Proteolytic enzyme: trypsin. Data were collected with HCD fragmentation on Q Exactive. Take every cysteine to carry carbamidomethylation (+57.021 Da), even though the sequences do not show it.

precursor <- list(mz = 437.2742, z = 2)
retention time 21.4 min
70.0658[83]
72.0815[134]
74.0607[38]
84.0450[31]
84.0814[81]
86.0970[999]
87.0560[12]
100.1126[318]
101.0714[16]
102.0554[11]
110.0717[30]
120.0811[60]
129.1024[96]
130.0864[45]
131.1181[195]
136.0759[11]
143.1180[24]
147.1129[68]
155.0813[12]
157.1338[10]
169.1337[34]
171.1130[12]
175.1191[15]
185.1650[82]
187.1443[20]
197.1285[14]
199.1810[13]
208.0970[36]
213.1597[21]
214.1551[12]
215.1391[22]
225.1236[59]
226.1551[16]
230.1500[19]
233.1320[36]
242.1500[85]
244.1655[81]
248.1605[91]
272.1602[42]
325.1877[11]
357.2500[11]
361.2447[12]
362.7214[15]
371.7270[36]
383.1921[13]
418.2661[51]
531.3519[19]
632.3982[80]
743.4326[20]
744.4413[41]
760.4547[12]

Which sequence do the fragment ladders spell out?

In neutral form, the 2+ precursor at m/z 437.2742 has a mass of 872.534 Da.

Here is the y series, read from the C-terminus and starting from water plus a proton (19.018):
y1 147.1129: +128.0951 = K
y2 248.1605: +101.0476 = T
y3 361.2447: +113.0842 = L/I
y4 418.2661: +57.0214 = G
y5 531.3519: +113.0858 = L/I
y6 632.3982: +101.0463 = T
y7 760.4547: +128.0565 = Q
Mass difference, last y ion to MH+: 113.09 = L/I

The matched peptide reads LQTLGLTK and has a calculated mass of 872.533 Da. These steps cannot tell L from I.

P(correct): 99%
Peak identities:
y_1 +K: 147.1129
y_2 +T: 248.1605
y_3 +L: 361.2447
y_4 +G: 418.2661
y_5 +L: 531.3519
y_6 +T: 632.3982
y_7 +Q: 760.4547
b_2 +LQ: 242.1500
y_1-H2O: 129.1024
y_1-NH3: 130.0864
y_2-H2O: 230.1500
y_7-NH3: 743.4326
y_7-H2O(2+): 371.7270
b_2-NH3: 225.1236
b_3-H2O: 325.1877
a_2: 214.1551
internal LG-CO: 143.1180
internal LG: 171.1130
internal TL-CO: 187.1443
internal TL-H2O: 197.1285
internal TL: 215.1391
internal TLG: 272.1602
imm. T: 74.0607
imm. Q-NH3: 84.0450
imm. K-NH3: 84.0814
imm. L/I: 86.0970
imm. Q: 101.0714